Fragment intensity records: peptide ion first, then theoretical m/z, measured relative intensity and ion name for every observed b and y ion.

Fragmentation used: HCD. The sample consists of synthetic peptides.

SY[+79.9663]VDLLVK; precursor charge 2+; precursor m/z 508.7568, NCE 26
147.1128 [370] (y1)
246.1812 [250] (y2)
331.0690 [929] (b2)
359.2653 [150] (y3)
430.1374 [150] (b3)
472.3493 [170] (y4)
545.1643 [210] (b4)
587.3763 [390] (y5)
658.2484 [200] (b5)
686.4447 [999] (y6)
771.3325 [150] (b6)
870.4009 [50] (b7)
929.4744 [180] (y7)

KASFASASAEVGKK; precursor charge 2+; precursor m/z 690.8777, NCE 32
147.1128 [553] (y1)
200.1394 [340] (b2)
275.2078 [170] (y2)
332.2292 [404] (y3)
431.2976 [510] (y4)
505.2769 [319] (b5)
626.8303 [276] (y13++)
663.3461 [191] (b7)
718.4094 [425] (y7)
789.4465 [319] (y8)
876.4785 [956] (y9)
947.5156 [702] (y10)
950.4578 [446] (b10)
1049.5262 [340] (b11)
1094.5841 [361] (y11)
1106.5476 [319] (b12)
1181.6161 [999] (y12)
1234.6426 [255] (b13)
1252.6532 [531] (y13)

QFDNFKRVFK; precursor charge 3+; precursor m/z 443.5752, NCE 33
147.1128 [999] (y1)
294.1812 [579] (y2)
339.2265 [60] (y5++)
393.2496 [330] (y3)
412.7607 [220] (y6++)
469.7822 [200] (y7++)
518.2722 [280] (b8++)
527.2957 [420] (y8++)
549.3508 [250] (y4)
591.8063 [200] (b9++)
600.8298 [150] (y9++)
677.4457 [210] (y5)
780.3675 [240] (b6)
824.5141 [130] (y6)
936.4686 [90] (b7)

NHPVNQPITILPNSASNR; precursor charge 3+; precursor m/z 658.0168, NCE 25
252.1091 [70] (b2)
345.6695 [50] (b6++)
373.1830 [250] (y7++)
376.1939 [30] (y3)
394.1959 [100] (b7++)
429.7250 [70] (y8++)
450.7379 [80] (b8++)
501.2618 [160] (b9++)
557.8038 [60] (b10++)
614.3458 [30] (b11++)
648.3060 [60] (y6)
690.3318 [270] (b6)
745.3588 [999] (y7)
858.4428 [150] (y8)
900.4686 [80] (b8)
971.5269 [100] (y9)
1001.5163 [90] (b9)
1072.5746 [200] (y10)
1114.6003 [110] (b10)
1227.6844 [90] (b11)

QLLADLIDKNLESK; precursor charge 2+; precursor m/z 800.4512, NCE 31
147.1128 [230] (y1)
234.1448 [979] (y2)
242.1499 [999] (b2)
355.2340 [739] (b3)
363.1874 [250] (y3)
426.2711 [150] (b4)
476.2715 [160] (y4)
530.3058 [200] (y9++)
541.2980 [200] (b5)
562.8192 [20] (b10++)
587.8193 [140] (y10++)
590.3144 [320] (y5)
623.3379 [290] (y11++)
654.3821 [220] (b6)
679.8799 [729] (y12++)
718.4094 [679] (y6)
727.3985 [50] (b13++)
736.4219 [220] (y13++)
767.4662 [80] (b7)
833.4363 [879] (y7)
882.4931 [70] (b8)
946.5204 [779] (y8)
1059.6045 [629] (y9)
1124.6310 [20] (b10)
1174.6313 [769] (y10)
1237.7151 [60] (b11)
1245.6685 [979] (y11)
1358.7526 [739] (y12)
1366.7577 [140] (b12)
1453.7897 [30] (b13)
1471.8367 [30] (y13)

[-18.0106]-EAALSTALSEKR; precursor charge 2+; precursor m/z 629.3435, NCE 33
175.1190 [230] (y1)
183.0764 [10] (b2)
254.1135 [80] (b3)
303.2139 [330] (y2)
352.2085 [70] (y6++)
367.1976 [539] (b4)
402.7323 [140] (y7++)
432.2565 [90] (y3)
446.2484 [410] (y8++)
454.2296 [250] (b5)
502.7904 [200] (y9++)
519.2885 [539] (y4)
538.3090 [80] (y10++)
555.2773 [20] (b6)
573.8275 [10] (y11++)
626.3144 [50] (b7)
632.3726 [529] (y5)
703.4097 [609] (y6)
739.3985 [10] (b8)
804.4574 [649] (y7)
891.4894 [999] (y8)
1004.5735 [50] (y9)

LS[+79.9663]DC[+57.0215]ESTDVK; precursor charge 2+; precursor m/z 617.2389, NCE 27
147.1128 [390] (y1)
246.1812 [999] (y2)
281.0897 [130] (b2)
361.2082 [220] (y3)
419.6842 [210] (y7++)
462.2558 [120] (y4)
549.2878 [749] (y5)
678.3304 [629] (y6)
838.3611 [509] (y7)
953.3881 [400] (y8)
1120.3864 [370] (y9)

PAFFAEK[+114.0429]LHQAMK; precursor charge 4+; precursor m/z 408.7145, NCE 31
147.1128 [400] (y1)
169.0972 [869] (b2)
278.1533 [170] (y2)
307.6576 [170] (y5++)
316.1656 [999] (b3)
349.1904 [220] (y3)
364.1996 [160] (y6++)
463.2340 [450] (b4)
477.2490 [260] (y4)
485.2686 [250] (y7++)
512.2660 [370] (y12+++)
534.2711 [180] (b5)
549.7899 [200] (y8++)
585.3084 [170] (y9++)
614.3079 [450] (y5)
658.8427 [80] (y10++)
663.3137 [30] (b6)
727.3920 [300] (y6)

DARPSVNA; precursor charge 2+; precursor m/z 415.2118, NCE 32
187.0713 [300] (b2)
204.0979 [190] (y2)
264.1323 [50] (b5++)
313.6665 [10] (b6++)
343.1725 [350] (b3)
440.2252 [20] (b4)
487.2511 [10] (y5)
527.2573 [999] (b5)
626.3256 [779] (b6)
643.3522 [70] (y6)
740.3686 [220] (b7)

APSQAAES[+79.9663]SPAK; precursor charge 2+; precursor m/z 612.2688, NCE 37
147.1128 [519] (y1)
169.0972 [809] (b2)
218.1499 [130] (y2)
256.1292 [330] (b3)
315.2027 [999] (y3)
384.1878 [529] (b4)
402.2347 [390] (y4)
455.2249 [310] (b5)
526.2620 [80] (b6)
576.7502 [140] (y11++)
769.3128 [130] (y7)
840.3499 [190] (y8)
1055.4406 [230] (y10)

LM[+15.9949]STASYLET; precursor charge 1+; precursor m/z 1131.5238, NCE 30
249.1081 [80] (y2)
261.1267 [999] (b2)
348.1588 [360] (b3)
362.1922 [80] (y3)
449.2065 [210] (b4)
520.2436 [290] (b5)
525.2555 [200] (y4)
607.2756 [180] (b6)
612.2875 [30] (y5)
683.3246 [50] (y6)
770.3389 [230] (b7)
784.3723 [20] (y7)
871.4044 [30] (y8)
883.4230 [110] (b8)
1012.4656 [50] (b9)